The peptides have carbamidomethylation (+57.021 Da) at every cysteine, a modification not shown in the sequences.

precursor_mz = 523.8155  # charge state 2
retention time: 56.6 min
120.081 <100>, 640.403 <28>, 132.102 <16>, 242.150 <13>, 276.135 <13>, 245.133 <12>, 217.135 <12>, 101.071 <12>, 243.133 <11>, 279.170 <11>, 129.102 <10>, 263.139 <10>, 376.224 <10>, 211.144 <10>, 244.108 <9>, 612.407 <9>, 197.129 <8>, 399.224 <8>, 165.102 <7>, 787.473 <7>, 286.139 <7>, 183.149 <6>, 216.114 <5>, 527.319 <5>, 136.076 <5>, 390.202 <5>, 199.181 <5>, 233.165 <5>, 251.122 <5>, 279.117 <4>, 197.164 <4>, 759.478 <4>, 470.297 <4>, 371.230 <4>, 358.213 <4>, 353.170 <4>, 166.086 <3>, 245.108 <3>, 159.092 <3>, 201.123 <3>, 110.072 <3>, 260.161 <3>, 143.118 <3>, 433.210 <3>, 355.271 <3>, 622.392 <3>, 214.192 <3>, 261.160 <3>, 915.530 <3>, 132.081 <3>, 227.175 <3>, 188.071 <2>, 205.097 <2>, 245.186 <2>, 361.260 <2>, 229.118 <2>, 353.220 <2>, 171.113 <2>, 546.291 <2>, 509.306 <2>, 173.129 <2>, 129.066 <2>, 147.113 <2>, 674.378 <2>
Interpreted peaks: y1+ +I = 132.102; y2+ +Q = 260.161; b3+ +KIL = 355.271; b4+ +D = 470.297; b5+ +G = 527.319; b6+ +I = 640.403; b7+ +F = 787.473; b8+ +Q = 915.530; y2-H2O+ = 242.150; y2-NH3+ = 243.133; y3-NH3+ = 390.202; b5-H2O+ = 509.306; b6-H2O+ = 622.392; a2+ = 214.192; a6+ = 612.407; a7+ = 759.478; int(GI-CO) = 143.118; int(GI) = 171.113; int(IL-CO) = 199.181; int(LD-CO) = 201.123; int(IL) = 227.175; int(LD) = 229.118; int(IF-CO) = 233.165; int(IF) = 261.160; int(FQ) = 276.135; int(LDG) = 286.139; int(ILDG) = 399.224; int(DGIF) = 433.210; imm(Q) = 101.071; imm(F) = 120.081
Proposed peptides:
* KILDGIFQI: 0.99
Monoisotopic mass: 1045.6172 Da | Error: -0.7 ppm | Cleavages seen: 6 of 8 | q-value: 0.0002 | Source protein: Histidine--tRNA ligase, mitochondrial (HTS1, P07263) | Species: Saccharomyces cerevisiae | Order taken from the database: K1-L3

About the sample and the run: Species: Saccharomyces cerevisiae. Conditions of this sample: material: affinity-purified protein complexes from cell lysate; medium: YPD rich medium; time: grown to OD600 1.0; extract: anti-FLAG or IgG bead affinity purification, on-bead trypsin digest. The digesting enzyme was trypsin. Instrument: Q Exactive HF (fragmentation by HCD).